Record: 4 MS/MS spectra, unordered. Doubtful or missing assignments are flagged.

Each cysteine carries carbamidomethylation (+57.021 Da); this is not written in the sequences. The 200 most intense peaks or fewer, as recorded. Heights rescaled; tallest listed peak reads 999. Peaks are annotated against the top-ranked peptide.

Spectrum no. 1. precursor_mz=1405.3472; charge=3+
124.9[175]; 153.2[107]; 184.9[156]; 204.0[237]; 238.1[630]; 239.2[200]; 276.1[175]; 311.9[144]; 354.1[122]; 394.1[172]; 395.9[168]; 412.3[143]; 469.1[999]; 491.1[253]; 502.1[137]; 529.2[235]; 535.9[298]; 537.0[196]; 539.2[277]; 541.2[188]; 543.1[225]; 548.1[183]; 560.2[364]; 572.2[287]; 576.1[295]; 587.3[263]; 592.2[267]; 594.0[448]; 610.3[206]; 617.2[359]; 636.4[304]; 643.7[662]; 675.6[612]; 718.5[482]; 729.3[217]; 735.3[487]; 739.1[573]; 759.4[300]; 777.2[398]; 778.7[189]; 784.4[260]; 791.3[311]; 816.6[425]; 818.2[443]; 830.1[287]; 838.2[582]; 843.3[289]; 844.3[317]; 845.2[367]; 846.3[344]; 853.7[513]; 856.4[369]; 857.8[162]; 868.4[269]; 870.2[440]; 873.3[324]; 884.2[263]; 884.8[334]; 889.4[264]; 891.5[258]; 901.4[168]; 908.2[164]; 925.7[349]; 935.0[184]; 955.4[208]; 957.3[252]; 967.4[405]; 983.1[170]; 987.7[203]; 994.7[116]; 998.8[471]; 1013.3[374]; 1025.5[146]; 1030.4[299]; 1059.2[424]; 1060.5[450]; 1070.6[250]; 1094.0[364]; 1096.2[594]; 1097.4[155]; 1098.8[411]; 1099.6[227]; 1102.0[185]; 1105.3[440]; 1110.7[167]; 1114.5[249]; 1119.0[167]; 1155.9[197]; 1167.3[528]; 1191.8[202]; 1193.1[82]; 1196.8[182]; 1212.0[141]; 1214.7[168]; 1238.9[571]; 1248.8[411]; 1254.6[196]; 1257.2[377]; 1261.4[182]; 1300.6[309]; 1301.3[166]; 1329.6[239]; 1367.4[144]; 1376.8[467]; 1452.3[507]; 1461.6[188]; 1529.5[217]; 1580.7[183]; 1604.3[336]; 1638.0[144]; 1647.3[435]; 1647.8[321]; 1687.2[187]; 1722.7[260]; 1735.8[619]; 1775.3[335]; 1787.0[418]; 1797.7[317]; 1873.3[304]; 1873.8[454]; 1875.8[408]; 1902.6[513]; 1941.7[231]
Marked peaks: nothing assigned
Potential peptides: no reliable match

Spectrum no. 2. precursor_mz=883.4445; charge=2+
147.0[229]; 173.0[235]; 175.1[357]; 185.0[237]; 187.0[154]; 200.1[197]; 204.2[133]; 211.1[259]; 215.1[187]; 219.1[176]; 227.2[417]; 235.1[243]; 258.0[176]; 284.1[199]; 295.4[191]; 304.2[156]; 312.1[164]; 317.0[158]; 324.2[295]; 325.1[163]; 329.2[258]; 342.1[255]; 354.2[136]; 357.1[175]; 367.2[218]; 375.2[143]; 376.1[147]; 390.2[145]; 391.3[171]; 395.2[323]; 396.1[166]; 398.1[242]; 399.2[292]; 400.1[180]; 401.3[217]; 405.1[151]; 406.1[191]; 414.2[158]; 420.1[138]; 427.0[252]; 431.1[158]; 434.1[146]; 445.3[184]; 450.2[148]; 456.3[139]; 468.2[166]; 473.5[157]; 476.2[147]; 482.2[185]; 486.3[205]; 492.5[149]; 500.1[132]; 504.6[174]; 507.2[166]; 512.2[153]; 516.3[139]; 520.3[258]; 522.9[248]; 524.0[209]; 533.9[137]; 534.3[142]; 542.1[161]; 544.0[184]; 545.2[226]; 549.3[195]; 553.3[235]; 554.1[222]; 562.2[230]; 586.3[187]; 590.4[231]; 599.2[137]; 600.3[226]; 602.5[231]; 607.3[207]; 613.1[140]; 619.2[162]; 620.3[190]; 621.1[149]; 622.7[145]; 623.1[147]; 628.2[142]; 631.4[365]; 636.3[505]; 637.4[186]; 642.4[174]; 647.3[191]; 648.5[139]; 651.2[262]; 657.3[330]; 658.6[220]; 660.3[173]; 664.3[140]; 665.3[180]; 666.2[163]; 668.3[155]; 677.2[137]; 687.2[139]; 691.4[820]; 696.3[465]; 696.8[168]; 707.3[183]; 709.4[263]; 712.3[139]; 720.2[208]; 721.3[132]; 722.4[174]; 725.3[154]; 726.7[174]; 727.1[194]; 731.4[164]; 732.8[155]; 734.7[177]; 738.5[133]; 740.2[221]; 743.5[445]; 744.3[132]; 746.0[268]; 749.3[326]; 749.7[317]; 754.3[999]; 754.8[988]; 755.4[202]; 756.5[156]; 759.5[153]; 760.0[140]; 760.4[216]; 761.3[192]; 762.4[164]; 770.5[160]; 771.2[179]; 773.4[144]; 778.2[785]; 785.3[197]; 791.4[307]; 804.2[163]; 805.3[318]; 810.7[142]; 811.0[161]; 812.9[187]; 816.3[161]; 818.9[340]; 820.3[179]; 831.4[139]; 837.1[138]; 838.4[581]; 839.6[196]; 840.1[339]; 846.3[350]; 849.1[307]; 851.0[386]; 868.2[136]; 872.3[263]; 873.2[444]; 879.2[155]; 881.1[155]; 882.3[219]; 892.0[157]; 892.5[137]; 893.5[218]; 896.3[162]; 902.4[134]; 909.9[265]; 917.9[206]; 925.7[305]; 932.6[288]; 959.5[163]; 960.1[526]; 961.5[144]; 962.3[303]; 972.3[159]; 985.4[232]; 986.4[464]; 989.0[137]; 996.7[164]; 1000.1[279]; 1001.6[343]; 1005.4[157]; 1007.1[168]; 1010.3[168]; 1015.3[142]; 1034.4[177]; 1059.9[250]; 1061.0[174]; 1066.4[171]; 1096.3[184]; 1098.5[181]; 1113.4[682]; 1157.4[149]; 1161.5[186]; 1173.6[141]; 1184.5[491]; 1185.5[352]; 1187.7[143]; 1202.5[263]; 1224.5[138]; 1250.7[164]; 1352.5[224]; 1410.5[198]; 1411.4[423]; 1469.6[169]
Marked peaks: nothing assigned
Potential peptides: no reliable match

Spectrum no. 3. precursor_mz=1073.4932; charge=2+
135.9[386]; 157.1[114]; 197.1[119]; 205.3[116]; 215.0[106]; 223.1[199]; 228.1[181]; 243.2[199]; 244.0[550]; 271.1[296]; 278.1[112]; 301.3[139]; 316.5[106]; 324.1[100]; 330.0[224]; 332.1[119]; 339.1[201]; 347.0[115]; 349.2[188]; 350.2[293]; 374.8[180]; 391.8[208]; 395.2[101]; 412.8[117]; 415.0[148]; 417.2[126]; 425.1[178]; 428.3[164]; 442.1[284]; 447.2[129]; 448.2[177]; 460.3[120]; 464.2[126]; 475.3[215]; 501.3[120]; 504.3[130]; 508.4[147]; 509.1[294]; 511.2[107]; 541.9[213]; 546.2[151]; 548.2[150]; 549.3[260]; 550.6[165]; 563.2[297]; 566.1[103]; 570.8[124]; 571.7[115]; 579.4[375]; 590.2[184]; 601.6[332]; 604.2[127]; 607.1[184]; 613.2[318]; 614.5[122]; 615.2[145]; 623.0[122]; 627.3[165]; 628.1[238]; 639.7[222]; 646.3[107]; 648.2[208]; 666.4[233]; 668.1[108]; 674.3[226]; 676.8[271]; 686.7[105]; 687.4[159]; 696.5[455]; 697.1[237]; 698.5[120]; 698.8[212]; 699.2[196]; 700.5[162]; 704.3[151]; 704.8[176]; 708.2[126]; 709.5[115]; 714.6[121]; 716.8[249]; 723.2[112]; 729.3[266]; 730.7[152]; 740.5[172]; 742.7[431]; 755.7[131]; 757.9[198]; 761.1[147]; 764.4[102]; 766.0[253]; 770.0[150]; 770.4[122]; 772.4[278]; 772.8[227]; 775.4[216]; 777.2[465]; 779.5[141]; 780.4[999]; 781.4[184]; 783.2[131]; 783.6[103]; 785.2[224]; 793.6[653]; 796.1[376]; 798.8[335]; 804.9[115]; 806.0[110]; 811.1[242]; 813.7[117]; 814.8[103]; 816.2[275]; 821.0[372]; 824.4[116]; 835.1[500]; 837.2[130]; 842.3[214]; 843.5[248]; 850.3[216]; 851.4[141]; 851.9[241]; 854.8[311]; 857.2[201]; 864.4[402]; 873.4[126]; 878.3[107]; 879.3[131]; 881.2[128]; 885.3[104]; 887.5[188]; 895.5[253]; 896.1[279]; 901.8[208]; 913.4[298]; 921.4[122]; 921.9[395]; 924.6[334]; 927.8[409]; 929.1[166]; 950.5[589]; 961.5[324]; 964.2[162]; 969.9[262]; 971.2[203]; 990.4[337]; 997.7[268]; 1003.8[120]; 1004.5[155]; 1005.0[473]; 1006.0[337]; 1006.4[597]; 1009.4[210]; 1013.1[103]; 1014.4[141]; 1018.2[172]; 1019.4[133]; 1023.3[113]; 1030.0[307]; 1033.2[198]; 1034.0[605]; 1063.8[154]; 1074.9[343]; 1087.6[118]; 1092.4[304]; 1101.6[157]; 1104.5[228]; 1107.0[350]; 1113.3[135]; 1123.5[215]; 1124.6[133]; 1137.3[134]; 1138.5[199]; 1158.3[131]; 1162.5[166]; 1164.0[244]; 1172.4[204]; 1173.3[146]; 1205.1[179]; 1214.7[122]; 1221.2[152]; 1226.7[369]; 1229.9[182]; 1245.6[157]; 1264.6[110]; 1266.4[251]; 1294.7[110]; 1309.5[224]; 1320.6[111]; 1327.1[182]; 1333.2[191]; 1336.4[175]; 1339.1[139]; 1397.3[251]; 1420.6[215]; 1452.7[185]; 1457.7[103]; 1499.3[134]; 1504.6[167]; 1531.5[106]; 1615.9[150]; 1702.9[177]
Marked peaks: 349.2 = y3 +TTK, 780.4 = y7, 1123.5 = y10 +TEI, 1452.7 = y13 +NSQ, 1702.9 = y15 +SY, 243.2 = b2 +IE, 1023.3 = b9, 339.1 = b3-H2O, 878.3 = b8-NH3, 215.0 = a2, 666.4 = a6, 895.5 = b8 or y16++, 135.9 = immonium Y, 781.4 = y7 isotope
Potential peptides:
1. IENSSYNSQTEIDSTQTTK - 60%

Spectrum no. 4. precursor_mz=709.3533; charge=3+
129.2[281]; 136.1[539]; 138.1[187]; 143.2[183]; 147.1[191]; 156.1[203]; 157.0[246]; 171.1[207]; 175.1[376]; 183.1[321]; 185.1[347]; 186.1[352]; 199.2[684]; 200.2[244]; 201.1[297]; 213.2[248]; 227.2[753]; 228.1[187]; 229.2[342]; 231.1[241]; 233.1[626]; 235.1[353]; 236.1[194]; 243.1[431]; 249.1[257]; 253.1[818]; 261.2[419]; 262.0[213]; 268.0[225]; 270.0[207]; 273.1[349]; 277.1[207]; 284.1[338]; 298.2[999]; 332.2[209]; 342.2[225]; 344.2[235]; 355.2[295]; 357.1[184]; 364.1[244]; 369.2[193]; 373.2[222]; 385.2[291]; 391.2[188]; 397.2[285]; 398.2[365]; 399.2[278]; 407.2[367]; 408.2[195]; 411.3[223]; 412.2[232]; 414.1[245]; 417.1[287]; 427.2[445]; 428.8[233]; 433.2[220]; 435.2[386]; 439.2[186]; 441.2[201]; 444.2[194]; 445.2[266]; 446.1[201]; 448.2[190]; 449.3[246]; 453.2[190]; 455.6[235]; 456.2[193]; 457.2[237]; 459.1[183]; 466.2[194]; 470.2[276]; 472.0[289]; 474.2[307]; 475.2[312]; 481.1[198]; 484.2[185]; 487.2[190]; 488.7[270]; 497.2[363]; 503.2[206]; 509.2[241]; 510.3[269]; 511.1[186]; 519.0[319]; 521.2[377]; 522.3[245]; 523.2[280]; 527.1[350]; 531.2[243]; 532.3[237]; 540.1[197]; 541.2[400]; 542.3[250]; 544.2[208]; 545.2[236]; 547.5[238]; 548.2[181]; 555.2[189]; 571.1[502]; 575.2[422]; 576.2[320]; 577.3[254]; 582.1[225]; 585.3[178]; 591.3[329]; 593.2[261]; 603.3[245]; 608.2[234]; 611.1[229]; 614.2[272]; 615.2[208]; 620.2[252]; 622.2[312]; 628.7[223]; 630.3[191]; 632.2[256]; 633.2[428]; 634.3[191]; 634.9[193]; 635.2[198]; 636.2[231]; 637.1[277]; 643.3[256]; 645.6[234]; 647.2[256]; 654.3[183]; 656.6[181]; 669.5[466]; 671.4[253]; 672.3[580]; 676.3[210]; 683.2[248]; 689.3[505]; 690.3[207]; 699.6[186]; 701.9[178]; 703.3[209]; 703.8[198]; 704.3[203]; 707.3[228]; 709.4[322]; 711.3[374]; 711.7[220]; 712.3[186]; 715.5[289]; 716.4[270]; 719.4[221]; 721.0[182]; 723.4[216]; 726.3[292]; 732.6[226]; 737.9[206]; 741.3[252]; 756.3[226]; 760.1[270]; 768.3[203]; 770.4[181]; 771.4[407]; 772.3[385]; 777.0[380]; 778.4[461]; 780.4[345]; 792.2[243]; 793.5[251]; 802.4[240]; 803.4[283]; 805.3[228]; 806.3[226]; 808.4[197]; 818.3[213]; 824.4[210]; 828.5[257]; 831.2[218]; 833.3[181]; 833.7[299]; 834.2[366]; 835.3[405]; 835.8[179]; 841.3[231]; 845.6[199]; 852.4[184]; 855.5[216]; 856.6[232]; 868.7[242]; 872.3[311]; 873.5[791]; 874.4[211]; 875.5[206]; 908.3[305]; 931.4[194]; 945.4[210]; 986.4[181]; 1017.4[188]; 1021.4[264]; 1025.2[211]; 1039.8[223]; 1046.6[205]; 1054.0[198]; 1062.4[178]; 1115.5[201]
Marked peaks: nothing assigned
Potential peptides: no peptide assigned

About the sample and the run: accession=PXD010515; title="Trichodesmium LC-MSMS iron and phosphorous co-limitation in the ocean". The specimen is from Trichodesmium erythraeum IMS101. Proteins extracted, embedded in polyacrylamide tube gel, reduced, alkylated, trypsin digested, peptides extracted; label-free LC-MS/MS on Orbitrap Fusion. The sample: strain: IMS101. enzyme=trypsin. Instrument for these spectra: Orbitrap Fusion. Fragment m/z values are accurate only to about 0.5.